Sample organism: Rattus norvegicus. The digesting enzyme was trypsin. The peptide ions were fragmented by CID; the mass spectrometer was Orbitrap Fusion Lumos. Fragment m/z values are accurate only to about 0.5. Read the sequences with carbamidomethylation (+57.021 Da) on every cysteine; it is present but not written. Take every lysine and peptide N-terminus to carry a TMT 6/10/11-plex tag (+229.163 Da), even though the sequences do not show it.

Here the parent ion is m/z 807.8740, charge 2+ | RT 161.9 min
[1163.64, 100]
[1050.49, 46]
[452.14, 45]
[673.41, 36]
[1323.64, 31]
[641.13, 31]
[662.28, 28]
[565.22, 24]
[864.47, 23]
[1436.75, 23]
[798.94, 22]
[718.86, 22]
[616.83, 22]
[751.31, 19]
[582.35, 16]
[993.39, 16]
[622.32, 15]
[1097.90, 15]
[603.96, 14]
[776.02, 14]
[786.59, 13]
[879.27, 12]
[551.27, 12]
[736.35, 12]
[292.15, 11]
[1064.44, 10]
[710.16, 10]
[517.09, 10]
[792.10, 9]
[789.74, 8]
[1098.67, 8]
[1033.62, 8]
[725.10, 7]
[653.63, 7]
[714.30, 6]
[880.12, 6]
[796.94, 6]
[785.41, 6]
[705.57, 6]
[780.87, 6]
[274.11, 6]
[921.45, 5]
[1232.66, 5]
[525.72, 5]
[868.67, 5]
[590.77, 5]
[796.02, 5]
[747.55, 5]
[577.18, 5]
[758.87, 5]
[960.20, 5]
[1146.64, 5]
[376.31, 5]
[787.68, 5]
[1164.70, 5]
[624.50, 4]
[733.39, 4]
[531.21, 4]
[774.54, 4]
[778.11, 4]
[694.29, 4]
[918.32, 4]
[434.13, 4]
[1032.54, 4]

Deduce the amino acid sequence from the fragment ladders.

Since the precursor at m/z 807.8740 has charge 2+, its neutral mass is 1613.733 Da.

y series | from C-terminus | start H2O + H+ (19.018):
y2 292.15: +273.13 = a gap (could be C(+57.02) + L/I, or S + W, in either order)
y3 452.14: +159.99 = C(+57.02)
y4 565.22: +113.08 = L/I
y5 694.29: +129.07 = E
y6 751.31: +57.02 = G
y7 879.27: +127.96 = Q
y8 993.39: +114.12 = N
y9 1064.44: +71.05 = A
Beyond the last y ion, up to the whole peptide (MH+): 550.30 = a gap of unknown composition

b ladder, starting at 1.007 for a proton, read from the N-terminus:
b? 551.27: +550.26 = a gap of unknown composition
b? 622.32: +71.05 = A
b? 736.35: +114.03 = N
b? 864.47: +128.12 = Q
b? 921.45: +56.98 = G
b? 1050.49: +129.04 = E
b? 1163.64: +113.15 = L/I
b? 1323.64: +160.00 = C(+57.02)
b? 1436.75: +113.11 = L/I
Interval from the last b ion to the full peptide (MH+ less H2O): 159.98 = C(+57.02)

The steps fix <gap 550.26>ANQGELCLC, where a mass stands for residues that they leave open. Each L may be isoleucine.

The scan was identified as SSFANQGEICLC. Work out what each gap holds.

- [TMT6plex]-SSF: calculated 550.295, observed 550.26
Calculated mass 1613.738 Da; observed 1613.733 Da.

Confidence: 0.99
Explained peaks:
m/z 292.15: y2
m/z 452.14: y3
m/z 565.22: y4
m/z 694.29: y5
m/z 751.31: y6
m/z 879.27: y7
m/z 993.39: y8
m/z 1064.44: y9
m/z 551.27: b3
m/z 622.32: b4
m/z 736.35: b5
m/z 864.47: b6
m/z 921.45: b7
m/z 1050.49: b8
m/z 1163.64: b9
m/z 1323.64: b10
m/z 1436.75: b11
m/z 274.11: y2-H2O
m/z 434.13: y3-H2O
m/z 733.39: y6-H2O
m/z 1032.54: b8-H2O
m/z 1146.64: b9-NH3
m/z 376.31: a2
m/z 798.94: prec-H2O++
m/z 880.12: y7 isotope
m/z 1164.70: b9 isotope